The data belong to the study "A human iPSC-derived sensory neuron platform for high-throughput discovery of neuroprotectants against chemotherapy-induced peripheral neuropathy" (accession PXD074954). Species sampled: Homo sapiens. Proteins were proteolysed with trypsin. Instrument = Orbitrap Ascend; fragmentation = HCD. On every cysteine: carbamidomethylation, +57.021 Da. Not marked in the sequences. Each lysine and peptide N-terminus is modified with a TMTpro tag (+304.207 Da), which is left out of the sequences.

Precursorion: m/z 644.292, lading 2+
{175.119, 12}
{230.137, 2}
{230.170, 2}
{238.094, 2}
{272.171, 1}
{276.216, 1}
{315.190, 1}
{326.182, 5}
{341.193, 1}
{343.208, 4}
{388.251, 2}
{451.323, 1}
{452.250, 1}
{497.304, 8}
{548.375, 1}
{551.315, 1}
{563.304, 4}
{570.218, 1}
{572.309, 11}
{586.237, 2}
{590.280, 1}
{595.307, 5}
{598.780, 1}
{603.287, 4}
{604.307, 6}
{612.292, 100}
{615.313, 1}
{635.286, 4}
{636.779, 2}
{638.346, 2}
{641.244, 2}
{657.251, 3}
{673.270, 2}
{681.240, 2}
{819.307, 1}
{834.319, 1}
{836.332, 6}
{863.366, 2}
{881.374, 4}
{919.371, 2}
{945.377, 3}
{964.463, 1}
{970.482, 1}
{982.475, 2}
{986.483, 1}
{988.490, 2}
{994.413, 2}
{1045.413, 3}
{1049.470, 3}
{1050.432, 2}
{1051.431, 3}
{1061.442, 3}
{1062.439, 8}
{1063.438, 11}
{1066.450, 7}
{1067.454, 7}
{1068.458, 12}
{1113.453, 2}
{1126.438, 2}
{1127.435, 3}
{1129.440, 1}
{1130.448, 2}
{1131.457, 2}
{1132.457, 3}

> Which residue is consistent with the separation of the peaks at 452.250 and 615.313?
The residue mass of tyrosine (Y) is 163.063, which matches the gap of 163.063.

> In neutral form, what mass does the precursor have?
By the relation M = (m/z − 1.00728) × 2, M is 1286.569 Da.

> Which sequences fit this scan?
{"M[Oxidation]YSY[Phospho]PAR": "confident"}

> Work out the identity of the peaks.
612.292 = precursor-CH4SO++ | 175.119 = y1+ | 836.332 = y6+ | 326.182 = y3-NH3+ | 595.307 = precursor-H3PO4++ | 881.374 = b4-CH4SO+ | 343.208 = y3+ | 635.286 = precursor-H2O++ | 1049.470 = b6-CH4SO+ | 945.377 = b4+ | 673.270 = y5+ | 1113.453 = b6+ | 586.237 = y4+ | 638.346 = b3-CH4SO+ | 452.250 = b1+ | 615.313 = b2+ | 819.307 = y6-NH3+ | 551.315 = b2-CH4SO+

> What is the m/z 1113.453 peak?
m/z 1113.453 represents b6+, namely the first 6 residues (MYSYPA), charge 1+.

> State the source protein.
Heterogeneous nuclear ribonucleoproteins C1/C2 (HNRNPC, P07910), residues 136 to 142.